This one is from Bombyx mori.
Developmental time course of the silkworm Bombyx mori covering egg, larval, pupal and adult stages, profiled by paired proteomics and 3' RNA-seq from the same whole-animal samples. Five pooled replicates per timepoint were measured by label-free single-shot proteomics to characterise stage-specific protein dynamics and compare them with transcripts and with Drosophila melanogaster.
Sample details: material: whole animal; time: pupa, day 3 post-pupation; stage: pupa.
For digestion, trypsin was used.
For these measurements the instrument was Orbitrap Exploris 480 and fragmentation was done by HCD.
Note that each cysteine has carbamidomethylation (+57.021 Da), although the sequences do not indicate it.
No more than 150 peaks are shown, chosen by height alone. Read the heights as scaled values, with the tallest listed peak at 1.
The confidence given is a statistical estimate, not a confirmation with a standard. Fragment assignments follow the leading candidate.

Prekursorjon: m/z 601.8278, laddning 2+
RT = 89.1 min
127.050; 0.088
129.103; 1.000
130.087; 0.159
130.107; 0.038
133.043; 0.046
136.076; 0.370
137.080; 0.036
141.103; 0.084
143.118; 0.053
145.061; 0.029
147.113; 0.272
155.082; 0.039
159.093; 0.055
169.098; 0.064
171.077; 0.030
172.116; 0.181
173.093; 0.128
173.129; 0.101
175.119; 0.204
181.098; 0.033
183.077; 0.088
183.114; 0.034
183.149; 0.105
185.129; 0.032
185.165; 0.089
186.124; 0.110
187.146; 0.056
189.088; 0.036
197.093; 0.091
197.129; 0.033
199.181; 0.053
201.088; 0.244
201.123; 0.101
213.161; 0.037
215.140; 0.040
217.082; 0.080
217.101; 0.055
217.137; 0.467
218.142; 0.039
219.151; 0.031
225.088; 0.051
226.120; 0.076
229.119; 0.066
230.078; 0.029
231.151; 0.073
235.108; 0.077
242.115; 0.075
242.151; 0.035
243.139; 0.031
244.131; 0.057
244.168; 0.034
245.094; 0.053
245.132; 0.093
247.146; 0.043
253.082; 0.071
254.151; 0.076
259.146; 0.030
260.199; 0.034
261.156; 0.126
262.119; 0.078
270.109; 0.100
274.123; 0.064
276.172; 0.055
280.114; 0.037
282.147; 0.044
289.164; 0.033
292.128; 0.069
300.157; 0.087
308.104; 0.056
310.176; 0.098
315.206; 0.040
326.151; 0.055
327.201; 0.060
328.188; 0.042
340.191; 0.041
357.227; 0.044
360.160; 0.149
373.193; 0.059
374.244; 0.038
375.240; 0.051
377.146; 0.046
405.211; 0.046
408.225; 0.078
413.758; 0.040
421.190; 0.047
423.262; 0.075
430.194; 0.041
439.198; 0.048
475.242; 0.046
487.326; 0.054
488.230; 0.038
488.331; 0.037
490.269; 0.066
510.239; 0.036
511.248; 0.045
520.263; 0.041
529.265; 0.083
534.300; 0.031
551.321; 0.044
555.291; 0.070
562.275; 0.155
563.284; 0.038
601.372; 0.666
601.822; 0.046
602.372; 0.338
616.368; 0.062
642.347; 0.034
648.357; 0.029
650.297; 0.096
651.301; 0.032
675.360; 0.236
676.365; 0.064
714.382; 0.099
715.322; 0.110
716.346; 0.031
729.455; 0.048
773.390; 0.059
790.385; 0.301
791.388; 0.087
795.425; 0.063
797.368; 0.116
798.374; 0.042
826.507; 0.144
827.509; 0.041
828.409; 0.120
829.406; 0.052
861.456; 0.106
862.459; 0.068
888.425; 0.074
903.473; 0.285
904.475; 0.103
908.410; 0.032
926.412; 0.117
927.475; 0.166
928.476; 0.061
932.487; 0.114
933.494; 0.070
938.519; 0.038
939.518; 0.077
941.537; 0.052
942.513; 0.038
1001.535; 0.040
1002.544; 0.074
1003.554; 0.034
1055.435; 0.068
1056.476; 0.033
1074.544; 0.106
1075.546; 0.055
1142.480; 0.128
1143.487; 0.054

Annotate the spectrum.
ion	m/z
y1-H2O	129.103
y1-NH3	130.087
y1-H2O 13C	130.107
immonium C(cam)	133.043
y1	147.113
y2-NH3	244.131
b2-NH3	259.146
y2	261.156
b2	276.172
b3-H2O	357.227
b3	375.240
y3	408.225
b8-NH3++	520.263
y8-NH3++	529.265
y4	555.291
precursor++	601.822
b5	648.357
y5	715.322
b6	795.425
y6	828.409
y7	927.475
y7 13C	928.476
y8	1074.544
y8 13C	1075.546

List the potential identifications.
KFVLCFFNK
Estimated confidence: 0.90
Could also be: none close
Further peaks fit a co-eluting peptide: FNDPIEINLK/2 at m/z 601.83, with y2 260.199, b2 262.119, y3 374.244, b3 377.146, y4 487.326, y5 616.368, y6 729.455, y7 826.507, b7 829.406, y8 941.537